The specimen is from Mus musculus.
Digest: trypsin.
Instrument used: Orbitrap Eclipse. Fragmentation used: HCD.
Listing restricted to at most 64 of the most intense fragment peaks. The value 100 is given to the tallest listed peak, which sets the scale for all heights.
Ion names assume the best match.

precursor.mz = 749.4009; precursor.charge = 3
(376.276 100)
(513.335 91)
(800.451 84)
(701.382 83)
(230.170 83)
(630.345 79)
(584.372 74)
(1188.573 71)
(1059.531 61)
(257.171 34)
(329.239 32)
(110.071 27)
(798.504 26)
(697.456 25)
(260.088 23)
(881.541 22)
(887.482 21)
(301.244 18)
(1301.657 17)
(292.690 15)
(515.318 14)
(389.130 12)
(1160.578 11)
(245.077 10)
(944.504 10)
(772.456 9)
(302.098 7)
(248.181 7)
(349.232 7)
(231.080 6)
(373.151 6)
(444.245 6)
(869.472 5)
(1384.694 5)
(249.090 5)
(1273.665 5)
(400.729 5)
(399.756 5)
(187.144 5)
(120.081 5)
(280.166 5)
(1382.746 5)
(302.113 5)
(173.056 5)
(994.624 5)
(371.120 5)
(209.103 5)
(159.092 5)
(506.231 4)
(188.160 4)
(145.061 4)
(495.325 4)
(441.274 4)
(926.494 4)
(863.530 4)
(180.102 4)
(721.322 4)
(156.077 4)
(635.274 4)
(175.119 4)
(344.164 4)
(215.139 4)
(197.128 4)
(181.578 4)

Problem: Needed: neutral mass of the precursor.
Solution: 2245.181 Da, which is the difference m/z − 1.00728 multiplied by 3.

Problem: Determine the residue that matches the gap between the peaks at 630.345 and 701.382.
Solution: Gap: 71.037 | Match: alanine (A) | Residue mass: 71.037

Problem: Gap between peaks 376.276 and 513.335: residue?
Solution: That is a gap of 137.059, so it matches histidine (H) (residue mass 137.059).

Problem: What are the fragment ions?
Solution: {"y(1)": 376.28, "y(2)": 513.34, "y(2)++": 257.17, "y(3)": 584.37, "y(3)++": 292.69, "y(4)": 697.46, "y(4)++": 349.23, "y(5)": 798.50, "y(5)++": 399.76, "b(1)": 329.24, "b(2)": 515.32, "b(3)": 630.35, "b(4)": 701.38, "b(5)": 800.45, "b(6)": 887.48, "b(7)": 944.50, "b(8)": 1059.53, "b(9)": 1188.57, "b(10)": 1301.66, "y(2)-H2O": 495.33, "y(6)-CH4SO": 881.54, "y(7)-CH4SO": 994.62, "y(11)-CH4SO": 1382.75, "b(6)-H2O": 869.47, "b(7)-H2O": 926.49, "b(11)-CH4SO": 1384.69, "a(1)": 301.24, "a(5)": 772.46, "a(9)": 1160.58, "a(10)": 1273.67, "internal SG": 145.06, "internal GD": 173.06, "internal TL-CO": 187.14, "internal TL-H2O": 197.13, "internal AH": 209.10, "internal TL": 215.14, "internal M[Oxidation]T-H2O": 231.08, "internal DE": 245.08, "internal M[Oxidation]T": 249.09, "internal SGD": 260.09, "internal GDE": 302.10, "internal WD": 302.11, "internal WDA": 373.15, "internal SGDE": 389.13, "imm H": 110.07, "imm W": 159.09, "cleaved tag": 230.17}

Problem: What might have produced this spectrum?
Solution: [TMT6plex]-VWDAVSGDELM[Oxidation]TLAHK[TMT6plex], high, 99%

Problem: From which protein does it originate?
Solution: Serine-threonine kinase receptor-associated protein (Strap, Q9Z1Z2), residues 85 to 100.